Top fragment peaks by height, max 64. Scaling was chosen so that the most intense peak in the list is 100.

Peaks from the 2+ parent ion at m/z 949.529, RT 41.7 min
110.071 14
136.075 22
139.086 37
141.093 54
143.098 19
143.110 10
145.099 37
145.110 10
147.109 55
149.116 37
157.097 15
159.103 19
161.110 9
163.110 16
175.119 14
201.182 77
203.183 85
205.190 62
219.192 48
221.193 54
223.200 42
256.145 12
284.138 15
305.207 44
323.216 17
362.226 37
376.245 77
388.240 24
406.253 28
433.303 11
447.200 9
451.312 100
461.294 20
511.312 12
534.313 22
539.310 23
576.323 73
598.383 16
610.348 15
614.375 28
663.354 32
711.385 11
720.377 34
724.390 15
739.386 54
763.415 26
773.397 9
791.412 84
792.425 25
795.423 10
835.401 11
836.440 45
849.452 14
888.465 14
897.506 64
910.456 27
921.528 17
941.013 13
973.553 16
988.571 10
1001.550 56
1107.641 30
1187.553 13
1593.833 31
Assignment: [iTRAQ8plex]-TQEGAPLPWYK[iTRAQ8plex]
Conf.: confident
Chemical formula: C75[13C]14H136N20[15N]2O23
Backbone bonds with an ion: 9 of 10
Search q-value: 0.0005
From protein: Sulfatase N-terminal domain-containing protein (C7M84_000179, A0A423TX87)
Protein's organism: Penaeus vannamei
Residues whose order the peaks leave open: P8-W9
Annotation: imm. Y at 136.075, b1 at 406.253, y1-H2O at 433.303, internal-PWY at 447.200, y1 at 451.312, b2 at 534.313, y2 at 614.375, b3 at 663.354, b4 at 720.377, a5 at 763.415, b5-H2O at 773.397, b5 at 791.412, b6 at 888.465, y4 at 897.506, p-NH3^2 at 941.013, a7 at 973.553, b7 at 1001.550, y6 at 1107.641

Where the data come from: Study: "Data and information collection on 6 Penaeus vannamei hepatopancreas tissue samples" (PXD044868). Sample origin: Penaeus vannamei. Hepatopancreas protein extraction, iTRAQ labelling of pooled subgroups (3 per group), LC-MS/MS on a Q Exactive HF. Experimental condition: material: hepatopancreas; treatment: white spot syndrome virus infection; time: 12 h post infection. For digestion, trypsin was used. Data were collected on Q Exactive HF.